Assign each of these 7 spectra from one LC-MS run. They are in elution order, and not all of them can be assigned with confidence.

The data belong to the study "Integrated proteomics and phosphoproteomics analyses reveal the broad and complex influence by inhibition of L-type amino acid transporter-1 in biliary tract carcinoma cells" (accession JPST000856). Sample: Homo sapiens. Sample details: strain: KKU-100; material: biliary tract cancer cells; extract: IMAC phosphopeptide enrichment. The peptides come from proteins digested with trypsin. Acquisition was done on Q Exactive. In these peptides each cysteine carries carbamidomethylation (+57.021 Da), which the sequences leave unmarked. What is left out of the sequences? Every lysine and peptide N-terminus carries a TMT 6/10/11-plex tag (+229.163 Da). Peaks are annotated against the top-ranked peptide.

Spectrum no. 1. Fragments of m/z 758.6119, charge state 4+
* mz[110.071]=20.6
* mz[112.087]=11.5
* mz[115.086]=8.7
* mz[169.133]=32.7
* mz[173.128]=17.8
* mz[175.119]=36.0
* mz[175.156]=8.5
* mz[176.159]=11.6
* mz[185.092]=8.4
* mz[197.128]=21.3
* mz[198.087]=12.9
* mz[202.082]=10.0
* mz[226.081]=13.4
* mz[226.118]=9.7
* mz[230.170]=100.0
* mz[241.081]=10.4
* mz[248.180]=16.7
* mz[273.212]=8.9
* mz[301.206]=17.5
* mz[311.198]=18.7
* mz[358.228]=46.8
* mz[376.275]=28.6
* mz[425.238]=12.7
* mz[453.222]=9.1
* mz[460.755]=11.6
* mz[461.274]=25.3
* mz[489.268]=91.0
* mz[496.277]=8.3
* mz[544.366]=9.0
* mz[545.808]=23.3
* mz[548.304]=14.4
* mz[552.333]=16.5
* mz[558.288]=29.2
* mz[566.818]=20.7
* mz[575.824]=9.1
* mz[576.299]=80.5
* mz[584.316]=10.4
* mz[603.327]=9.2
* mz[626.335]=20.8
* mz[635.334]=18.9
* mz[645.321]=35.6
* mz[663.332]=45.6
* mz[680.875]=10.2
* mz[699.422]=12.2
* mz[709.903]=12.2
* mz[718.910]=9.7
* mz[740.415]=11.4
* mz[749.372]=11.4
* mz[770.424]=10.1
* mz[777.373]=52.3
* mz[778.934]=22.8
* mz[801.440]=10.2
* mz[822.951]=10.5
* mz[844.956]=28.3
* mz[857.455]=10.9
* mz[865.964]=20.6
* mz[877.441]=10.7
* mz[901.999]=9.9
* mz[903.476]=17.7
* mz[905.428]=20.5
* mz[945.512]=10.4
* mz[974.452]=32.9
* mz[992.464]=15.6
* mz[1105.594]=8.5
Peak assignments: intact tag = 230.170; b3 = 489.268; b4 = 576.299; b6 = 777.373; b2 = 358.228; b5 = 663.332; y1 = 175.119; b5-18 = 645.321; b8-18 = 974.452; internal PV-28 = 169.133; y14^3 = 558.288; a3 = 461.274; internal PV = 197.128; y5-98 = 626.335; b7 = 905.428; a5 = 635.334; b1 = 301.206; b8 = 992.464; a4 = 548.304; internal PVLD = 425.238; imm(R-17) = 112.087; a7 = 877.441; internal SN = 202.082; y10-98^2 = 575.824; a1 = 273.212; internal PVLDA = 496.277
Leading candidate: AGMSSNQSISS[Phospho]PVLDAVPRTPS[Phospho]RER (confidence 0.55); or AGMSSNQSIS[Phospho]SPVLDAVPRTPS[Phospho]RER (confidence 0.25); or AGMSSNQSISS[Phospho]PVLDAVPRT[Phospho]PSRER (confidence 0.05); or AGMSSNQSISSPVLDAVPRT[Phospho]PS[Phospho]RER (confidence 0.05)
Same sequence; the site is what is uncertain.

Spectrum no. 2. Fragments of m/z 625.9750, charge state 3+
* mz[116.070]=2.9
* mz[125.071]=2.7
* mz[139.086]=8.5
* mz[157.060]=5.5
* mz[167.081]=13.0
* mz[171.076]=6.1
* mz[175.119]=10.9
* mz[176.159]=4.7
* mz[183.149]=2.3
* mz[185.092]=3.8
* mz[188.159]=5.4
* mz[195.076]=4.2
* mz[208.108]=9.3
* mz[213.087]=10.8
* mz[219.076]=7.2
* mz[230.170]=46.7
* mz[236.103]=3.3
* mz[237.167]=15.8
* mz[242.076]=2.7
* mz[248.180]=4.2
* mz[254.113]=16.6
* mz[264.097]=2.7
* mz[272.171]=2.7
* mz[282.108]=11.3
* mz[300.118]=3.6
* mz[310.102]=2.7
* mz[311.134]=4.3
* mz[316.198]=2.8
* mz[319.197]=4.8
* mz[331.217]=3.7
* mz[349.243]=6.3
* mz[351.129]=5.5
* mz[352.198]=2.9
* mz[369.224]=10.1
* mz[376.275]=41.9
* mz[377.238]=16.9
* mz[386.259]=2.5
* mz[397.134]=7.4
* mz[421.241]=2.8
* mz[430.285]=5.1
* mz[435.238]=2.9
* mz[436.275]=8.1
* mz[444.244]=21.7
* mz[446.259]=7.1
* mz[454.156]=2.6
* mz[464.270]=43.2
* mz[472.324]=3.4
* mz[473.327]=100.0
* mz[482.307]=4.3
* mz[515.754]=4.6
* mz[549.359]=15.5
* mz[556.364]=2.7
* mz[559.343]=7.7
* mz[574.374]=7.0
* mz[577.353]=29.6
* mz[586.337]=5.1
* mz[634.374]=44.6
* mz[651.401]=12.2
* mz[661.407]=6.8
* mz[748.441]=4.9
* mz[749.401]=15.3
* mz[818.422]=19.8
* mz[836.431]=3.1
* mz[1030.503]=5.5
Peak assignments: y2 = 473.327; intact tag = 230.170; b4 = 634.374; b2 = 464.270; y1 = 376.275; b3 = 577.353; b6-98 = 818.422; b1 = 377.238; y2^2 = 237.167; a3 = 549.359; b5 = 749.401; internal PDS-18 = 282.108; internal PD = 213.087; a2 = 436.275; b3-18 = 559.343; b2-18 = 446.259; y3 = 574.374; y4 = 661.407; a1 = 349.243; b8-98 = 1030.503; y5 = 748.441; internal PD-28 = 185.092; internal PDS = 300.118; y3-18 = 556.364
Leading candidate: FSIGDS[Phospho]PDSSTPK (confidence 0.99)
Precursor mass error: -2.0 ppm
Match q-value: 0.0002
Order not fixed by the main ion series: S6-D8

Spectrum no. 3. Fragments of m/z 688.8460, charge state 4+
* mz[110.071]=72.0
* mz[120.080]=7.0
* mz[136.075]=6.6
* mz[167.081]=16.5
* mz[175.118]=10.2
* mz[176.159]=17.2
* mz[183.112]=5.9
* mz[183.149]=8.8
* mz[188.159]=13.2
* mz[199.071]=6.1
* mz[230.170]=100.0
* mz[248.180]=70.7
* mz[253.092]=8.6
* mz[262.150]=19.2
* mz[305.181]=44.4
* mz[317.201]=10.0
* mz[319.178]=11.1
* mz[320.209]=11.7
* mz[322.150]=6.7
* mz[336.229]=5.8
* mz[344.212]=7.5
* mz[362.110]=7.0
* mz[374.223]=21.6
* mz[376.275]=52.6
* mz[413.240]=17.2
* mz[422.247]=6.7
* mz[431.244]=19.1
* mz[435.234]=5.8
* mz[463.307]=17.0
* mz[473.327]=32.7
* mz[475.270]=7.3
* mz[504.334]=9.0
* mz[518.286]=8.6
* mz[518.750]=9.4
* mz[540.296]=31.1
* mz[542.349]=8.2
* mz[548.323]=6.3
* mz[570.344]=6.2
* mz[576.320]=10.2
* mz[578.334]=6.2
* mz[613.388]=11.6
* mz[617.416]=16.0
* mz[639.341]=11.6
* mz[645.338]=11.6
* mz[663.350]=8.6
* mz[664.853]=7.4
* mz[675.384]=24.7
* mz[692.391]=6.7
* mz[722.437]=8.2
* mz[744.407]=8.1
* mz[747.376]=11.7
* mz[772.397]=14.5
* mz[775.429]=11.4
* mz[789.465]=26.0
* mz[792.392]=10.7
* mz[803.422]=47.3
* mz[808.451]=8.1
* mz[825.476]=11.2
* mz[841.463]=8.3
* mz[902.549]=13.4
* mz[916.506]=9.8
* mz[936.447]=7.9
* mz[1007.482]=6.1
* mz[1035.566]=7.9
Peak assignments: intact tag = 230.170; imm(H) = 110.071; y1 = 376.275; y5 = 789.465; b2 = 374.223; y3 = 617.416; y6 = 902.549; b5-18 = 645.338; b6 = 792.392; b4 = 576.320; b1 = 317.201; y2 = 504.334; b5 = 663.350; b8 = 936.447; b3 = 475.270; internal PSH = 322.150; a4 = 548.323; b9 = 1007.482; internal PSHI = 435.234
Leading candidate: SGTTSESGALS[Phospho]LEPSHIGDLQK (confidence 0.50); or SGTTSESGALSLEPS[Phospho]HIGDLQK (confidence 0.40)
Same sequence; the site is what is uncertain.

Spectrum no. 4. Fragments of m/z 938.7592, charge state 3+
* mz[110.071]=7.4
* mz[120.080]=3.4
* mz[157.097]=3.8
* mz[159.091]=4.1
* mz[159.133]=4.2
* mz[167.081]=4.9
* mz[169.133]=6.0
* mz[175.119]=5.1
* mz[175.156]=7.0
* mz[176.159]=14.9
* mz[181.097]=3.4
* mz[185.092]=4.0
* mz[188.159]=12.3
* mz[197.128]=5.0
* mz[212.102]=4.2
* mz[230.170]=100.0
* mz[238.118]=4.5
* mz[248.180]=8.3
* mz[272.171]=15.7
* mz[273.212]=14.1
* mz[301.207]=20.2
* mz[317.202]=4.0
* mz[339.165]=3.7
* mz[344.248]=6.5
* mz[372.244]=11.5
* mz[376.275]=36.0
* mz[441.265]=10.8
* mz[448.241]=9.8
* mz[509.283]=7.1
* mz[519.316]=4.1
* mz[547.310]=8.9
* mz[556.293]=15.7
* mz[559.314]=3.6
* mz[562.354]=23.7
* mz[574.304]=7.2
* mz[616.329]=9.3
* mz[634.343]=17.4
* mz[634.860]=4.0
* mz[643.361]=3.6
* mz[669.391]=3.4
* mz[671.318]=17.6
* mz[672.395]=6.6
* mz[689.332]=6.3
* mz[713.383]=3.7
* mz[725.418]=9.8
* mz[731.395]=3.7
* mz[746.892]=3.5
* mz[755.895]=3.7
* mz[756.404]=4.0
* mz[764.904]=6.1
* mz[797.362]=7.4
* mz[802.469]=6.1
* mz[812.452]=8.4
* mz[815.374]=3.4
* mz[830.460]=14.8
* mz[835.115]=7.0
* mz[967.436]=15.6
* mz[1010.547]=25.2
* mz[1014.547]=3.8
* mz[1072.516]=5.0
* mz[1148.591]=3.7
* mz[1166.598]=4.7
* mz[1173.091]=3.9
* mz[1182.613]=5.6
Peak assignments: intact tag = 230.170; b4 = 634.343; y2 = 272.171; y9-98 = 967.436; b6 = 830.460; b2 = 448.241; b4-18 = 616.329; b3 = 547.310; b6-18 = 812.452; y5-98 = 509.283; a6 = 802.469; y1 = 175.119; a3 = 519.316; b1 = 317.202; b8 = 1014.547; b5 = 731.395; b5-18 = 713.383
Leading candidate: SMVSPVPSPTGTIS[Phospho]VPNSCPAS[Phospho]PR (confidence 0.50); or SMVSPVPSPTGT[Phospho]ISVPNSCPAS[Phospho]PR (confidence 0.20); or SMVSPVPSPT[Phospho]GTISVPNSCPAS[Phospho]PR (confidence 0.10); or SMVSPVPS[Phospho]PTGTISVPNSCPAS[Phospho]PR (confidence 0.05)
Same sequence; the site is what is uncertain.

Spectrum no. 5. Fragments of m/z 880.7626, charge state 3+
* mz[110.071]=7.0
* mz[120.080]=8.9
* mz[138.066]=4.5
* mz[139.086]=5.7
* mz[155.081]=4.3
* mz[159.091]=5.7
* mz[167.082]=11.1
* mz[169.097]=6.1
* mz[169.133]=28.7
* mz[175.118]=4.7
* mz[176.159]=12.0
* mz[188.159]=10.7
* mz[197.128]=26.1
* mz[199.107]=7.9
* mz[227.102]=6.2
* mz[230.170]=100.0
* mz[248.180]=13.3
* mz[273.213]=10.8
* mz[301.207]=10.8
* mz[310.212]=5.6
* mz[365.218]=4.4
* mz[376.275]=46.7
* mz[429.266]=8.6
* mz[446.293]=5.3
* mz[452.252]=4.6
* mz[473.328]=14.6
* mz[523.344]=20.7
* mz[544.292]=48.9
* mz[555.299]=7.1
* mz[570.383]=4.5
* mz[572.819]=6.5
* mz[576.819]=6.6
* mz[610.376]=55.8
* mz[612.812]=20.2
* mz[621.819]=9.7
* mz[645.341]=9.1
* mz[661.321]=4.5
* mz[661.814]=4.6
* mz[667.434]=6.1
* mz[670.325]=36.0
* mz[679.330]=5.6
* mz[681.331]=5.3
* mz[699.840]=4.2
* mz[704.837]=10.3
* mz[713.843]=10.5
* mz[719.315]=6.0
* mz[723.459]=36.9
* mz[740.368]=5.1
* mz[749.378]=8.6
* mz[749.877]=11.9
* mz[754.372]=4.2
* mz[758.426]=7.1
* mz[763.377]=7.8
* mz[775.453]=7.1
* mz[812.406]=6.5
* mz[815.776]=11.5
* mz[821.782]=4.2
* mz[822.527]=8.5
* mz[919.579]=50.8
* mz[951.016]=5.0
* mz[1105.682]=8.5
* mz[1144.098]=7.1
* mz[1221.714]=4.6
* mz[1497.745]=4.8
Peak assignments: intact tag = 230.170; y3 = 610.376; y6 = 919.579; b3 = 544.292; y1 = 376.275; y4 = 723.459; y2 = 523.344; b1 = 301.207; a1 = 273.213; b4 = 645.341; imm(F) = 120.080; b2 = 429.266; y8 = 1105.682; y5 = 822.527; b5 = 758.426; b11-98^2 = 719.315; internal PVI = 310.212
Leading candidate: AQDTIS[Phospho]RGS[Phospho]DDSVPVISFK (confidence 0.45); or AQDTIS[Phospho]RGSDDS[Phospho]VPVISFK (confidence 0.30); or AQDTISRGS[Phospho]DDS[Phospho]VPVISFK (confidence 0.20)
Same sequence; the site is what is uncertain.

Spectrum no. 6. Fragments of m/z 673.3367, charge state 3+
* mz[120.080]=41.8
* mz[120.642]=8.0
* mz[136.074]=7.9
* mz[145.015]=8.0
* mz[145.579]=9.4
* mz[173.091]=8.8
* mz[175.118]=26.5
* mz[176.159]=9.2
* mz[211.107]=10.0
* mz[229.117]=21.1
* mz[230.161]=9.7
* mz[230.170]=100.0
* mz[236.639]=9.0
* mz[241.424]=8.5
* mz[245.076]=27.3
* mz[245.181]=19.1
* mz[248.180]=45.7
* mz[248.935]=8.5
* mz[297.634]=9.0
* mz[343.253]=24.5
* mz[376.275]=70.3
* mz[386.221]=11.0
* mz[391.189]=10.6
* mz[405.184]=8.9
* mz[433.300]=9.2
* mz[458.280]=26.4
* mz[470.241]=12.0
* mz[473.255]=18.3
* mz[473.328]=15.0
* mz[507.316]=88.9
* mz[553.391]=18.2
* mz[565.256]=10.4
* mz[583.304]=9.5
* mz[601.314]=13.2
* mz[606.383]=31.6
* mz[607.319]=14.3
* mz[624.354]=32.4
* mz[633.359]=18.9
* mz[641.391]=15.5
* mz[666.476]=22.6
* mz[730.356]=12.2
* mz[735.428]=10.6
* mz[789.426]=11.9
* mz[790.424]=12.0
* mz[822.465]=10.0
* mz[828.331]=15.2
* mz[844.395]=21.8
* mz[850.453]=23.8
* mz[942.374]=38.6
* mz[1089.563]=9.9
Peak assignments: intact tag = 230.170; y2 = 507.316; y1 = 376.275; b6 = 942.374; y3 = 606.383; y5 = 850.453; b6-98 = 844.395; b3-98 = 473.255; b5 = 828.331; b4-98 = 601.314; b5-98 = 730.356; b2-98 = 386.221; y4 = 735.428
Leading candidate: SS[Phospho]SQENLLDEVMK (confidence 0.50); or SSS[Phospho]QENLLDEVMK (confidence 0.35); or S[Phospho]SSQENLLDEVMK (confidence 0.10)
Same sequence; the site is what is uncertain.

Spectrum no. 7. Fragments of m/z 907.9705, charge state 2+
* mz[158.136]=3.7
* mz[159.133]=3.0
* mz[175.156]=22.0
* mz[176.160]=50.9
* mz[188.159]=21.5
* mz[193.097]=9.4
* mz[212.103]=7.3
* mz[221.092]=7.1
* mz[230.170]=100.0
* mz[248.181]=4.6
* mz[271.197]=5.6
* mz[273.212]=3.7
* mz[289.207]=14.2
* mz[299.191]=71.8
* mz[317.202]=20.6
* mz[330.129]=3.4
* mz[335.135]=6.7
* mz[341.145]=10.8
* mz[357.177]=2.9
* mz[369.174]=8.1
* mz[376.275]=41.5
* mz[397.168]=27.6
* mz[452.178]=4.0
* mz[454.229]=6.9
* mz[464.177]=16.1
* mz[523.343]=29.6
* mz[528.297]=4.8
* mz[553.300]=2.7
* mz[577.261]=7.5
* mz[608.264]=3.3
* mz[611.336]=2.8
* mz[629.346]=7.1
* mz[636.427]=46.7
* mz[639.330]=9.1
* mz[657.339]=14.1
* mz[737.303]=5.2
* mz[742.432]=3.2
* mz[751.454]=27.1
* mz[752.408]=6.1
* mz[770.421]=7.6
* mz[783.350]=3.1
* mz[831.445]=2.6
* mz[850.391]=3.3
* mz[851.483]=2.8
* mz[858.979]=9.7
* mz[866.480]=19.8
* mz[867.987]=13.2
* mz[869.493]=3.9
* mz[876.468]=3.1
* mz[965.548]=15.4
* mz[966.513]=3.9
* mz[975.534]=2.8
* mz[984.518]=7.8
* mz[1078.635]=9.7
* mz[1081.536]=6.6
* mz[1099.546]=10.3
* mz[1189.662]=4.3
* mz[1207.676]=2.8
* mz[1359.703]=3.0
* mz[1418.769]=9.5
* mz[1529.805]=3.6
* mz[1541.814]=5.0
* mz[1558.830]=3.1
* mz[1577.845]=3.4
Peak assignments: intact tag = 230.170; y3 = 636.427; y1 = 376.275; y2 = 523.343; b1 = 397.168; y4 = 751.454; y5 = 866.480; y6 = 965.548; internal PNE = 341.145; y7 = 1078.635; precursor-98^2 = 858.979; y10 = 1418.769; b4-98 = 639.330; a1 = 369.174; internal PNEL = 454.229; b8-98 = 1081.536; b5-98 = 752.408; b4 = 737.303; y8-18 = 1189.662; b7-98 = 966.513; internal VDD = 330.129; b3 = 608.264; b5 = 850.391; internal NEL = 357.177; y8 = 1207.676; b6-98 = 851.483; internal PNELV = 553.300
Leading candidate: S[Phospho]PNELVDDLFK (confidence 0.99)
Precursor mass error: -0.2 ppm
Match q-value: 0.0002
Order not fixed by the main ion series: P2-N3